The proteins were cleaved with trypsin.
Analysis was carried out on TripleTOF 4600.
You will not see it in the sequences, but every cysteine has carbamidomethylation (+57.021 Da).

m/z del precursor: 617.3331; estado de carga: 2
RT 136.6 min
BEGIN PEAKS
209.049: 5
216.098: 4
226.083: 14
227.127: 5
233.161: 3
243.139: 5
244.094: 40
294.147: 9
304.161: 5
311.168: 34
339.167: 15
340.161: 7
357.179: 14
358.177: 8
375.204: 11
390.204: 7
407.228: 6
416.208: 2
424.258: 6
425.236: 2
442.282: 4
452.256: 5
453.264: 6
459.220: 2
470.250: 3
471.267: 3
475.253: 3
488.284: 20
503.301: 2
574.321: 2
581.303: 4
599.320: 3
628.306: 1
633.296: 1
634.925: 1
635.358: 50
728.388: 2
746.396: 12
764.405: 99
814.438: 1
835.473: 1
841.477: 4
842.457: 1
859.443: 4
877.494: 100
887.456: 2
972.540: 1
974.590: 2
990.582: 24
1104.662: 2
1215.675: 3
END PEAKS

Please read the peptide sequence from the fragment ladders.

The 2+ precursor ion, m/z 617.3331, has neutral mass 1232.652 Da.

Take water plus a proton (19.018) as the start and read the y series from the C-terminus:
y2 304.161: +285.143 = possibly E + R, or V + W (order not shown)
y3 375.204: +71.043 = A
y4 488.284: +113.080 = L/I
y5 635.358: +147.074 = F
y6 764.405: +129.047 = E
y7 877.494: +113.089 = L/I
y8 990.582: +113.088 = L/I
From the last y ion up to MH+: 243.08 = possibly D + Q, or E + N (order not shown)

The b-ion series, read from the N-terminus, with a start of 1.007 (one proton):
b2 244.094: +243.087 = possibly D + Q, or E + N, or G + W (order not shown)
b3 357.179: +113.085 = L/I
b5 599.320: +242.141 = possibly E + L/I, or K + N (order not shown)

So far the sequence reads {243.087}LLEFLA{285.143}, with masses in place of the unread parts. Each L may be isoleucine.

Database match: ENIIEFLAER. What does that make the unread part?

243.087: EN, 243.086 by calculation
285.143: ER, 285.144 by calculation
Calculated mass 1232.640 Da; observed 1232.652 Da.

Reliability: high, 99%
Interpreted peaks: a2 = 216.098 | b2-H2O = 226.083 | b2 = 244.094 | y2 = 304.161 | b3-H2O = 339.167 | b3 = 357.179 | y3-NH3 = 358.177 | y3 = 375.204 | IEF internal = 390.204 | b4-H2O = 452.256 | y4-NH3 = 471.267 | y4 = 488.284 | b5-H2O = 581.303 | b5 = 599.320 | y5 = 635.358 | y6-H2O = 746.396 | y6 = 764.405 | b7 = 859.443 | y7 = 877.494 | y8-H2O = 972.540 | y8 = 990.582